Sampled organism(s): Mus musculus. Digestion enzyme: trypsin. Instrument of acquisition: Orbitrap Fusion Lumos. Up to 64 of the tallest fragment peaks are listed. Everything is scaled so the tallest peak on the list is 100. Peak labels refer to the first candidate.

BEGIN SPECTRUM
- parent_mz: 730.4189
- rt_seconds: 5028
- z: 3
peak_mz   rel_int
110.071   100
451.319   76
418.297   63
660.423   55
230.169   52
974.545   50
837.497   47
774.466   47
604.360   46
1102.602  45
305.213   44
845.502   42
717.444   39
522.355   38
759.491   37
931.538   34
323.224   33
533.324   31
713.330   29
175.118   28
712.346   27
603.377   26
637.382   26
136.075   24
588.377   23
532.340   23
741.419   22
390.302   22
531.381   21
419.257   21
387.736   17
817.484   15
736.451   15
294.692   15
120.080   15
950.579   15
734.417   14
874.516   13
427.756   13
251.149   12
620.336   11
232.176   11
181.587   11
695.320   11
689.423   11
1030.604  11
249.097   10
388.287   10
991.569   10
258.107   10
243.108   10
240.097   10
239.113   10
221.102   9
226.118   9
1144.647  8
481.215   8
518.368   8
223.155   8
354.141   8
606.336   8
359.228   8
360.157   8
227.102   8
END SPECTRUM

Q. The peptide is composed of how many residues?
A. It contains 15 residues.

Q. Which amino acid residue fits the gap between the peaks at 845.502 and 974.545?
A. Gap: 129.043 | Match: glutamate (E) | Residue mass: 129.043

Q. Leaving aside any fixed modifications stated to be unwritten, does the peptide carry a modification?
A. Yes, this peptide carries a TMTpro tag on the N-terminus and a TMTpro tag on K15.

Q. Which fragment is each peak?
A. imm(H) = 110.071, int(HL-CO) = 223.155, int(EQ-H2O) = 240.097, int(HL) = 251.149, int(EQ) = 258.107, tag ion = 305.213, a1 = 390.302, b1 = 418.297, y5²⁺ = 419.257, y1 = 451.319, y2 = 522.355, b2 = 533.324, b3 = 604.360, b9²⁺ = 620.336, y3 = 637.382, b4 = 717.444, y4 = 736.451, b5 = 774.466, y5 = 837.497, b6 = 845.502, y6 = 950.579, b7 = 974.545, b8 = 1102.602

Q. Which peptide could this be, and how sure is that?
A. [+304.2071]-LDALGAEQHLTVDAK[+304.2071] (very high, 99%)

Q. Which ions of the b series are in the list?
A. b1, b2, b3, b4, b5, b6, b7, b8 and b9.

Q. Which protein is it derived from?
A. ADP-sugar pyrophosphatase (Nudt5, Q9JKX6), residues 181 to 195.

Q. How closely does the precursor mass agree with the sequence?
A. Theoretical m/z = 730.4189, thus error = 0.0 ppm.

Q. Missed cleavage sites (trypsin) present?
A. No site was missed.